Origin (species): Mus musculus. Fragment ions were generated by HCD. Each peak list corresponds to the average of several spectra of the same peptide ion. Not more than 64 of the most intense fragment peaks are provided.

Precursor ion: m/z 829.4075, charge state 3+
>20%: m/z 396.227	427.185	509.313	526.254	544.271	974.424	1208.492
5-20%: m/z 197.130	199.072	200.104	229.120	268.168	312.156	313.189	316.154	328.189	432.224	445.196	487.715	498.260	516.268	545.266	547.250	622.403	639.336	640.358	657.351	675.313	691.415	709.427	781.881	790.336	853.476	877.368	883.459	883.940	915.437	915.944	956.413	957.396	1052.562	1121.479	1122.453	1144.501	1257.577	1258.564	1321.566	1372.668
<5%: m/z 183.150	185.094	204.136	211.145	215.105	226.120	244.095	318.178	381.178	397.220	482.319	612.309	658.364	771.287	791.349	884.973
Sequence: ESLDVIPVAQLLSM[Oxidation]PSDQDNNGK, probability 99%
Molecular formula: C104H172N28O40S
Explained intensity: 89%
Backbone bonds with an ion: 17 of 22
Marked peaks:
mz,ion
183.150,internal-IP-CO
185.094,internal-PS
197.130,internal-PV
199.072,b2-H2O
200.104,internal-AQ
204.136,y2
211.145,internal-IP
215.105,internal-DV
229.120,internal-LD
244.095,internal-DQ
268.168,internal-PVA
312.156,b3-H2O
313.189,internal-AQL
316.154,internal-SLD
318.178,y3
328.189,internal-LDV
396.227,internal-PVAQ
427.185,b4-H2O
432.224,y4
445.196,b4
487.715,y9++
509.313,internal-PVAQL
516.268,a5
526.254,b5-H2O
544.271,b5
545.266,b5 M+1
547.250,y5
622.403,internal-PVAQLL
639.336,b6-H2O
657.351,b6
658.364,b6 M+1
675.313,y6
781.881,y14++
790.336,y7
791.349,y7 M+1
853.476,b8
877.368,y8
915.437,y17++
915.944,y17++ M+1
956.413,y9-H2O
957.396,y9-NH3
974.424,y9
1052.562,b10
1121.479,y10
1144.501,y11-CH4SO
1208.492,y11
1257.577,y12-CH4SO
1258.564,y12-CH4SO M+1
1321.566,y12